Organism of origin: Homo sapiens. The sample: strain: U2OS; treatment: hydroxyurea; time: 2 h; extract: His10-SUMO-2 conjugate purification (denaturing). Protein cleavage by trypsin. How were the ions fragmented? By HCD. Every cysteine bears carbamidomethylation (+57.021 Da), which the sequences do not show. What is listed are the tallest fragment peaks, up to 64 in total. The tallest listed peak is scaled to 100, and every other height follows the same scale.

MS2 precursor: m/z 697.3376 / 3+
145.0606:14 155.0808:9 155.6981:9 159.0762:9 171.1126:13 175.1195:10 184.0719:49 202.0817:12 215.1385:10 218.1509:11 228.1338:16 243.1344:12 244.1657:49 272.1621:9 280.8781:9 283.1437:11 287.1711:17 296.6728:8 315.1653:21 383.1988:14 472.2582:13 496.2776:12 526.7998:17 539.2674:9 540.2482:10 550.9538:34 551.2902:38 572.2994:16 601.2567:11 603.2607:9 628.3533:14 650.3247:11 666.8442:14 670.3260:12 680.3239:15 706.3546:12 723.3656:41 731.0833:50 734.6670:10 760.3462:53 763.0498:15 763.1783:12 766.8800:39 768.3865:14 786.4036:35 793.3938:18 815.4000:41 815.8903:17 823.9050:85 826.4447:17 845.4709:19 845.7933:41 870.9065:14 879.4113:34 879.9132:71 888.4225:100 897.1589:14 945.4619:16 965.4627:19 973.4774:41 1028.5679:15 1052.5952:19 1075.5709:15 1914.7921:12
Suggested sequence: (+43.01)-TGLENSNSTDTLWRPMPK, 99%
Formula: C88H140N26O31S
Bond coverage: 11 of 17
Protein: MAX gene-associated protein (MGA, Q8IWI9)
Protein positions: 2971-2988
Organism: Homo sapiens
Measured neutral mass: 2088.991 Da
Residues the ladder does not order: N7-T9, T11-W13, P15-M16, P17-K18
Peak identities:
- 888.4225: y15++
- 823.9050: y14++
- 879.9132: y15-NH3++
- 184.0719: b2-H2O
- 244.1657: y2
- 723.3656: y12++
- 973.4774: y17++
- 766.8800: y13++
- 879.4113: y15-H2O++
- 315.1653: b3
- 287.1711: a3
- 572.2994: y9++
- 1028.5679: y8
- 145.0606: b1
- 628.3533: y5
- 472.2582: y4
- 171.1126: GL internal
- 202.0817: b2
- 243.1344: LE internal
- 215.1385: TL internal
- 540.2482: b5-H2O